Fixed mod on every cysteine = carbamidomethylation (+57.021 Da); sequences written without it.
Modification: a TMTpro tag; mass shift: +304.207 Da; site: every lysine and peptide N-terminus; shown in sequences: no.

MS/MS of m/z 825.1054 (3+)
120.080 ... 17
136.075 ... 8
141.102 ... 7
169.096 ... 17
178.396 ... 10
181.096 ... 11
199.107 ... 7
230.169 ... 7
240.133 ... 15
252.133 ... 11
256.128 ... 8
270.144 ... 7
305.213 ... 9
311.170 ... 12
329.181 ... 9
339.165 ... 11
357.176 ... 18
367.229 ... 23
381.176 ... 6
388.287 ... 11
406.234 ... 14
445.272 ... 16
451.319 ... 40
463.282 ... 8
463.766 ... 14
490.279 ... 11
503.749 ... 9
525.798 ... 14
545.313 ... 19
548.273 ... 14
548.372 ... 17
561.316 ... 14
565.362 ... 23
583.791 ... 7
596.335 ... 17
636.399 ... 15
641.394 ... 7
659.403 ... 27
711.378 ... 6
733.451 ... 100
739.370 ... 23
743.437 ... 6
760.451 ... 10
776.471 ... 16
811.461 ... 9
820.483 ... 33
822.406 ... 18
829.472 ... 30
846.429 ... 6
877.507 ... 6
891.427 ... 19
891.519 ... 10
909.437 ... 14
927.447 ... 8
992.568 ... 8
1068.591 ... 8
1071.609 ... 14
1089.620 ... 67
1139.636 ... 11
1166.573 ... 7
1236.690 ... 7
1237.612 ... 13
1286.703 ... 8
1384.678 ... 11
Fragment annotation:
ion	m/z
imm F	120.080
internal PA-CO	141.102
internal PA	169.096
internal PT-H2O	181.096
internal PT	199.107
internal PAA	240.133
internal PTA-H2O	252.133
internal ASP	256.128
internal PTA	270.144
whole tag	305.213
internal PAAA	311.170
internal PTAS	357.176
y4++	367.229
b2-H2O	445.272
y1	451.319
b2	463.282
y8++	545.313
y2	565.362
y3	636.399
b4-H2O	641.394
b4	659.403
y4	733.451
b5	760.451
y5	820.483
b6-H3PO4	829.472
y6	891.519
b6-H2O	909.437
b6	927.447
y7	992.568
b9-H3PO4	1068.591
y8-H2O	1071.609
y8	1089.620
b10-H3PO4	1139.636
b9	1166.573
y9	1236.690
b10	1237.612
b11-H3PO4	1286.703
b11	1384.678
Top hit: ASPVTS[+79.9663]PAAAFPTASPANK, probability 65% or AS[+79.9663]PVTSPAAAFPTASPANK, probability 30%
The fragments leave the site open.
From protein: Bromodomain adjacent to zinc finger domain protein 2A (BAZ2A, Q9UIF9); Position in protein: 495-513; Neutral mass: 2472.294 Da

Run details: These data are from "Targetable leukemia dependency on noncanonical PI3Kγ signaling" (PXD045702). organism=Homo sapiens. Experimental condition: extract: phosphopeptide enrichment (Fe-NTA). Cleavage enzyme: trypsin. Spectra were acquired by HCD fragmentation; the instrument was Orbitrap Fusion Lumos.